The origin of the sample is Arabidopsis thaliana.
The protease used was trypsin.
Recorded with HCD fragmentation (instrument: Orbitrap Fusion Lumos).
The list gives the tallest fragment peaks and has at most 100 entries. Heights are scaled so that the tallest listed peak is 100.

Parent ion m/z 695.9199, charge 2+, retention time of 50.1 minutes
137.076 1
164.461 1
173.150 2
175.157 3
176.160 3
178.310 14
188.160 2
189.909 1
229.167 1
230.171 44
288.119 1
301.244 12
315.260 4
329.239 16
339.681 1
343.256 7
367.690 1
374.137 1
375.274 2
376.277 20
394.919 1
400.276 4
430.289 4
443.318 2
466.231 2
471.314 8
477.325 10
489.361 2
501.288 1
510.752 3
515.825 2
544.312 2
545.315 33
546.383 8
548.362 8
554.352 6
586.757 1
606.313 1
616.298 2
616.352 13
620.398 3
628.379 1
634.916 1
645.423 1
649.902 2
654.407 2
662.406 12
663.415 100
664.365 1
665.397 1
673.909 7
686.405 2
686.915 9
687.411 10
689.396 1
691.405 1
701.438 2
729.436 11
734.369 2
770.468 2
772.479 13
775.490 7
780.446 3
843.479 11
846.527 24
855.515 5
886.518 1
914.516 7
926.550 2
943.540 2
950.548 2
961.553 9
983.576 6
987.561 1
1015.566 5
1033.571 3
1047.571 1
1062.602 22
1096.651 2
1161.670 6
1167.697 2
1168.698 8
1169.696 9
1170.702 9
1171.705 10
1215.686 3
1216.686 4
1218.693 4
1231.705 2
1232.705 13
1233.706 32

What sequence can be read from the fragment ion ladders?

The precursor has m/z 695.9199 and charge 2+, which gives a neutral mass of 1389.825 Da.

y series from the C-terminal end, starting value H2O + H+ (19.018):
y1 376.277: +357.259 = K(+229.16)
y2 477.325: +101.048 = T
y3 548.362: +71.037 = A
y4 662.406: +114.044 = N
y5 775.490: +113.084 = L/I
y6 846.527: +71.037 = A
y7 961.553: +115.026 = D
y8 1062.602: +101.049 = T
Delta mass, final y ion to intact peptide (MH+): 328.23 = V with the terminal +229.16

b ladder as read from the N-terminus, with a proton (1.007) as the base:
b1 329.239: +328.232 = V with the terminal +229.16
b2 430.289: +101.050 = T
b3 545.315: +115.026 = D
b4 616.352: +71.037 = A
b5 729.436: +113.084 = L/I
b6 843.479: +114.043 = N
b7 914.516: +71.037 = A
b8 1015.566: +101.050 = T
What is left from the last b ion to MH+ less water: 357.26 = K(+229.16)

Matched to [TMT6plex]-VTDALNATK[TMT6plex], 1389.823 Da calc. The steps do not tell L from I, so the letters chosen there are not shown by the ladders.

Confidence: 0.99
Assignments: 230.171 [whole tag], 288.119 [int(TDA)], 301.244 [a1], 329.239 [b1], 376.277 [y1], 430.289 [b2], 477.325 [y2], 545.315 [b3], 548.362 [y3], 616.352 [b4], 662.406 [y4], 686.915 [prec-H2O^2], 687.411 [prec-NH3^2], 701.438 [a5], 729.436 [b5], 775.490 [y5], 843.479 [b6], 846.527 [y6], 886.518 [a7], 914.516 [b7], 943.540 [y7-H2O], 961.553 [y7], 1015.566 [b8], 1062.602 [y8]